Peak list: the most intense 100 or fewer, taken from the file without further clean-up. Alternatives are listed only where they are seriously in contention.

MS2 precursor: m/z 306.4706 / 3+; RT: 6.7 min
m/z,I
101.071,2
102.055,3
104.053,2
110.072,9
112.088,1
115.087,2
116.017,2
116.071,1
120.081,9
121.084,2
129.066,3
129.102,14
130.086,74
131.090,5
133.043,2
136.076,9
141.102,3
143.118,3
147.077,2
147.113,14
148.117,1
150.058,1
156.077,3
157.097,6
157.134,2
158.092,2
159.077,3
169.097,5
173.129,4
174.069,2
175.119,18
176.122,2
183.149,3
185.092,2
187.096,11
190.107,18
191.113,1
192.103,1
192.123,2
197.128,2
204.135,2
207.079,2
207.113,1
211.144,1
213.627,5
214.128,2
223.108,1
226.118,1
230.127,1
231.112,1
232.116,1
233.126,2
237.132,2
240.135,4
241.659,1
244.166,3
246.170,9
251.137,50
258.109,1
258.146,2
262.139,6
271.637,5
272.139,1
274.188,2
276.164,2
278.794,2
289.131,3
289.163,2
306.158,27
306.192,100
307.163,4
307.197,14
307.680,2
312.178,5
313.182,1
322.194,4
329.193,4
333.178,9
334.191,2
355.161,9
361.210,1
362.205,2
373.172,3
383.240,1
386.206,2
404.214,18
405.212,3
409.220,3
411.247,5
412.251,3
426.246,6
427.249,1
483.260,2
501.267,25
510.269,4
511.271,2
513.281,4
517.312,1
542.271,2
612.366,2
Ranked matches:
  C[Carbamidomethyl]C[Carbamidomethyl]DVHVK - 0.60
Neutral mass: 916.390 Da
Fragment matches: 130.086 -> y1-NH3, 147.113 -> y1, 129.102 -> y1-H2O, 110.072 -> imm. H, 131.090 -> y1-NH3 isotope, 133.043 -> a1, 192.123 -> y3++, 383.240 -> y3, 148.117 -> y1 isotope, 241.659 -> y4++

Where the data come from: The sample was prepared from Arabidopsis thaliana. Conditions of this sample: material: anthers; time: flower stage 12-15; genotype: QQS overexpression (35S:QQS-Flag); extract: anti-FLAG immunoprecipitation. For digestion, trypsin was used. Fragmentation was carried out by HCD, with LTQ as the instrument.